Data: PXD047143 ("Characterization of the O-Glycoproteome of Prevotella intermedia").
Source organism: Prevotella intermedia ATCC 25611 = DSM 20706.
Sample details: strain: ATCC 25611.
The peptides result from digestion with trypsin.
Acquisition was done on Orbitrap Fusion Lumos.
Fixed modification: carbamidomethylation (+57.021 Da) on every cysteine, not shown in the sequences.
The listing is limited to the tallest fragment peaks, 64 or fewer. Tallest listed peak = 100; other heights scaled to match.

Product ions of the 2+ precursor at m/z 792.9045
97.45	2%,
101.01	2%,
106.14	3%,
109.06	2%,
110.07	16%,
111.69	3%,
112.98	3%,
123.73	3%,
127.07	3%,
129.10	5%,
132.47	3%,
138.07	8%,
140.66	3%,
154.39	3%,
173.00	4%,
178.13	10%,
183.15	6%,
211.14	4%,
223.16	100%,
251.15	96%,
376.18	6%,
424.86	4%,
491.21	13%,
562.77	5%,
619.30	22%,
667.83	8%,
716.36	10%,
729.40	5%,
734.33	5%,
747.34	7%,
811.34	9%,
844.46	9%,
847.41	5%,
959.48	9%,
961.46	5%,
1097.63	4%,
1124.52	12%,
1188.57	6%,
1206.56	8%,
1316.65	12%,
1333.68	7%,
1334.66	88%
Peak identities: 110.07 = immonium H; 129.10 = y1-H2O; 183.15 = int. LP-CO; 211.14 = int. LP; 223.16 = a2; 251.15 = b2; 376.18 = y3; 491.21 = y4; 562.77 = y9 2+; 619.30 = y5; 667.83 = y11 2+; 716.36 = int. PIYNLD; 734.33 = y6; 847.41 = y7; 961.46 = y8; 1124.52 = y9; 1316.65 = y11-H2O; 1334.66 = y11
Interpretation: HLPIYNLDKDNDK
Match confidence: near certain, 99%
Modified residues: none
Mass error: +0.0 ppm
Precursor neutral mass: 1583.794 Da
Order taken from the database: H1-L2, P3-I4, N11-K13